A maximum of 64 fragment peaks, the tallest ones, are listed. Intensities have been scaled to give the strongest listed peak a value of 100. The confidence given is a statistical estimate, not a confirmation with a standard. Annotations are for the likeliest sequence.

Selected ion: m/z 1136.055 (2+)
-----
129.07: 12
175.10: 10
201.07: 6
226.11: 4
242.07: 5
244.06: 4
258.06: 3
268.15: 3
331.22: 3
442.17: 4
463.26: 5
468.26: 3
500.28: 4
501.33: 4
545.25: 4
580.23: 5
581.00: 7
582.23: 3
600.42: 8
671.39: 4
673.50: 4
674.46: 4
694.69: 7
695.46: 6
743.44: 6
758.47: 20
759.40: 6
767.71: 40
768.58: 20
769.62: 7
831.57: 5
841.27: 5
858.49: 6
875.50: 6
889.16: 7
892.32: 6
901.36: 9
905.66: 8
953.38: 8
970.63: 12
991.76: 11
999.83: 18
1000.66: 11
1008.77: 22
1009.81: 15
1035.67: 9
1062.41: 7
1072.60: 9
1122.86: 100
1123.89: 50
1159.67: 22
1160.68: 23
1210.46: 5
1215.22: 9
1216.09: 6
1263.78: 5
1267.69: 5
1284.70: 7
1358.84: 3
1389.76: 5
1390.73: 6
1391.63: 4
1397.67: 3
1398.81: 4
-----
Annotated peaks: 463.26 y5, 600.42 y6 +H, 671.39 y7 +A, 758.47 y8 +S, 970.63 y10 +LV, 1398.81 y14, 201.07 b2 +EA, 442.17 b4 +IQ, 545.25 b5 +C, 129.07 y1-18, 1267.69 y13-17, 1397.67 b13-17
Interpretation: EAIQCVDNNQSVLVSAHTSAGK, probability 90%
Mods: none; Calculated mass: 2270.0961 Da; Explained intensity: 13%; Bond coverage: 9 of 21

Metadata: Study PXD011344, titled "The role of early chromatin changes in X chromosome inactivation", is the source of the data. The sample comes from Mus musculus. Conditions of this sample: strain: TX1072 female embryonic stem cell line or derived clone; material: embryonic stem cell nuclear extract; extract: anti-FLAG immunoprecipitation, on-bead digest. enzyme=trypsin. Spectra from Orbitrap Fusion, fragmentation method HCD. Fragment tolerance: 0.5 m/z.